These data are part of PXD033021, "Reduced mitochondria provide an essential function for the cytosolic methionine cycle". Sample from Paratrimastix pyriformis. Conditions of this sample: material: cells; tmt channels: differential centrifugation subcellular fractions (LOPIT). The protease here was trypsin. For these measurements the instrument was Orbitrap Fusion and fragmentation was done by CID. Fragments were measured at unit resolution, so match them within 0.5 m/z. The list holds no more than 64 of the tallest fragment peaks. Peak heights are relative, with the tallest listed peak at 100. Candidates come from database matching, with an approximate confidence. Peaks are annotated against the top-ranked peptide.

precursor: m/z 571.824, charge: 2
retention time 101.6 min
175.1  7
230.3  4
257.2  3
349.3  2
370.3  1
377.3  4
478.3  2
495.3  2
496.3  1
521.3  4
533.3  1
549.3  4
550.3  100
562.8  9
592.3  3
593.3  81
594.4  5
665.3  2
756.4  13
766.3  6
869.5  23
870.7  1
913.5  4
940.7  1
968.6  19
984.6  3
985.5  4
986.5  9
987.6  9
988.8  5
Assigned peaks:
175.1: y1
550.3: y4
665.3: y5
766.3: y6
377.3: b1
478.3: b2
593.3: b3
756.4: b4
869.5: b5
968.6: b6
257.2: y2-17
370.3: y3-17
533.3: y4-17
349.3: a1
562.8: parent-18(2+)
594.4: b3 isotope
Proposed peptide: (+229.16)-FTDYLVR [99%]
Mods: a TMT 6/10/11-plex tag on the N-terminus | Calculated monoisotopic mass: 1141.6334 Da | Share of listed intensity explained: 84% | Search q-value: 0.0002 | Observed mass: 1141.633 Da